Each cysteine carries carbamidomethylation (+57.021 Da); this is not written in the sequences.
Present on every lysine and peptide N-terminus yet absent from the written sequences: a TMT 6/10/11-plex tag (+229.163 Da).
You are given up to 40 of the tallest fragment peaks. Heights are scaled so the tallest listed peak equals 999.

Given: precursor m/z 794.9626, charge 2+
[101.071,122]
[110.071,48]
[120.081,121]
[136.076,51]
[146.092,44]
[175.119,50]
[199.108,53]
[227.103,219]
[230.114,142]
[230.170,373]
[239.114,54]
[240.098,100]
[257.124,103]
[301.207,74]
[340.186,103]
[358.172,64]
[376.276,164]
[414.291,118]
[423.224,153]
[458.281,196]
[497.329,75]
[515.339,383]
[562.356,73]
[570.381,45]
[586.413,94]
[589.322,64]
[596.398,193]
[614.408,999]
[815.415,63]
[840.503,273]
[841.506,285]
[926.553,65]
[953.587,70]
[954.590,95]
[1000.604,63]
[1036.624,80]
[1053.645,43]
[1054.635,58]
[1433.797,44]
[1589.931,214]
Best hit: LDMPEVLWK
Estimated confidence: fairly high
Chemical formula: C69[13C]8H123N13[15N]2O18S | Theoretical neutral mass: 1587.9100 Da | Mass error: +0.4 ppm | Intensity explained: 18% | Bonds covered: 5 of 8 | Taxon: Homo sapiens | Neutral mass: 1587.911 Da | Order not fixed by the main ion series: L1-D2, P4-E5, V6-L7
Peaks accounted for: 230.170 [whole tag], 458.281 [b2], 376.276 [y1], 562.356 [y2], 589.322 [b3], 815.415 [b5], 1000.604 [y6]

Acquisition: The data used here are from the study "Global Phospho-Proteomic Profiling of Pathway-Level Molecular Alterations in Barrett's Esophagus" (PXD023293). The sample was obtained from Homo sapiens. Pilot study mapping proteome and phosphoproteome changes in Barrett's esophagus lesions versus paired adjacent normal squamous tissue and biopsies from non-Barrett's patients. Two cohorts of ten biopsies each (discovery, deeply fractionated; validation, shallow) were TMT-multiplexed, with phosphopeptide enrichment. Sample details: material: esophageal biopsy; multiplexed: Barrett's esophagus, paired adjacent normal and non-Barrett's control biopsies. Enzymatic digestion was performed using trypsin. The mass spectrometer was Q Exactive HF-X. Fragments with a clear isotope pattern were recalculated as singly charged ions.